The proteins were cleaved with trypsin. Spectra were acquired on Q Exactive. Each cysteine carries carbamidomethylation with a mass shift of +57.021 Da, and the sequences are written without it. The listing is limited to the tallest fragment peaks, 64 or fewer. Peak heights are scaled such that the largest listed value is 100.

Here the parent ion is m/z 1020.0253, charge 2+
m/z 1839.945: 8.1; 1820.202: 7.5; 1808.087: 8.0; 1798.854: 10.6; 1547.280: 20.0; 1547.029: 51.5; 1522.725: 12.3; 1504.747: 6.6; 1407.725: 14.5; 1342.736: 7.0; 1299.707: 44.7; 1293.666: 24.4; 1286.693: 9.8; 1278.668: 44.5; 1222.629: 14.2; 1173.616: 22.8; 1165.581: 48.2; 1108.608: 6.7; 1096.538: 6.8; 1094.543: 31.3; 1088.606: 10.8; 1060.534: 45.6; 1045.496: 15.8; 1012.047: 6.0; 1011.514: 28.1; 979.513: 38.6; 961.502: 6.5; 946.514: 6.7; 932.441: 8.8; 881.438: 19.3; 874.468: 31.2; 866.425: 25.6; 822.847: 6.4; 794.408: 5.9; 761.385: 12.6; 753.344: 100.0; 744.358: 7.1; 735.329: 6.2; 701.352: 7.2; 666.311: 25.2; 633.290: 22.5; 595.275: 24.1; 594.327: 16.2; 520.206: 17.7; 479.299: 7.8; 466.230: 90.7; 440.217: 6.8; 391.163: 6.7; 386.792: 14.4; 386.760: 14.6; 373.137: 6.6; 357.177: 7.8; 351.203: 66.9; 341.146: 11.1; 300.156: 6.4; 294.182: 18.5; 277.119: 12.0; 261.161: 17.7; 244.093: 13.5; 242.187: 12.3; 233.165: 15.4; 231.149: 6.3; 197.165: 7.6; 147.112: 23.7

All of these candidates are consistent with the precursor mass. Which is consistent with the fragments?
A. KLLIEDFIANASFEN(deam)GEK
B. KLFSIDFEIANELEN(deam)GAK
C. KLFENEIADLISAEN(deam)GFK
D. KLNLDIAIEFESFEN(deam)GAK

Final answer: C, KLFENEIADLISAEN(deam)GFK.

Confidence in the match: confident
Interpreted peaks: 147.112 is y1 +K, 294.182 is y2 +F, 351.203 is y3 +G, 466.230 is y4 +N(deam), 595.275 is y5 +E, 666.311 is y6 +A, 753.344 is y7 +S, 866.425 is y8 +I, 979.513 is y9 +L, 1094.543 is y10 +D, 1165.581 is y11 +A, 1278.668 is y12 +I, 242.187 is b2 +KL, 761.385 is b6, 874.468 is b7 +I, 1060.534 is b9 +AD, 1173.616 is b10 +L, 1286.693 is b11 +I, 735.329 is y7-H2O, 961.502 is y9-H2O, 744.358 is b6-NH3, 1011.514 is precursor-NH3++, 233.165 is int(LF-CO), 244.093 is int(EN), 261.161 is int(LF), 277.119 is int(FE), 300.156 is int(IAD), 357.177 is int(NEI), 373.137 is int(ENE), 391.163 is int(FEN), 520.206 is int(FENE)